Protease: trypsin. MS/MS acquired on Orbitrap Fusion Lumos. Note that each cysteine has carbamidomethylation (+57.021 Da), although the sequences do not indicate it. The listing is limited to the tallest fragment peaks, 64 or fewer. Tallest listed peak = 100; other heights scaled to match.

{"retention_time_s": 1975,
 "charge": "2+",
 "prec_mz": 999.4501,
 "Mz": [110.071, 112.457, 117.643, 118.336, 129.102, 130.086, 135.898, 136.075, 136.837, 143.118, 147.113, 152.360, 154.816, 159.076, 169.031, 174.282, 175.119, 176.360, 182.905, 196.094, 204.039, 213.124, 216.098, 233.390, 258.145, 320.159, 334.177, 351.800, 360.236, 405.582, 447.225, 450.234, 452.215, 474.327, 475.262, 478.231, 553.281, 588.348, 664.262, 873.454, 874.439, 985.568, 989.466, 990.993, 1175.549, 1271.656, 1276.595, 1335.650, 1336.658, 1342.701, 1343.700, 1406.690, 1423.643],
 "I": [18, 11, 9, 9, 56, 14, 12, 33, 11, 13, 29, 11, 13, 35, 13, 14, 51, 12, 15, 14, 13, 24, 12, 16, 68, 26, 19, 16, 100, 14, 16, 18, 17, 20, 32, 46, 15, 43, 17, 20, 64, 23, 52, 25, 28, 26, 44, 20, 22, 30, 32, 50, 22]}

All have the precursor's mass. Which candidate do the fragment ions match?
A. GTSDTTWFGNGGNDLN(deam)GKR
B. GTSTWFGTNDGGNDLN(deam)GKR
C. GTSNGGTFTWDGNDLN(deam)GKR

C
Matching b and y ions: 6 for A, 6 for B and 9 for C.

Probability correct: 0.99
Annotated peaks:
  159.076 b2
  175.119 y1
  216.098 internal GGT
  360.236 y3
  475.262 y4
  588.348 y5
  874.439 y8
  989.466 y9
  1175.549 y10
  1276.595 y11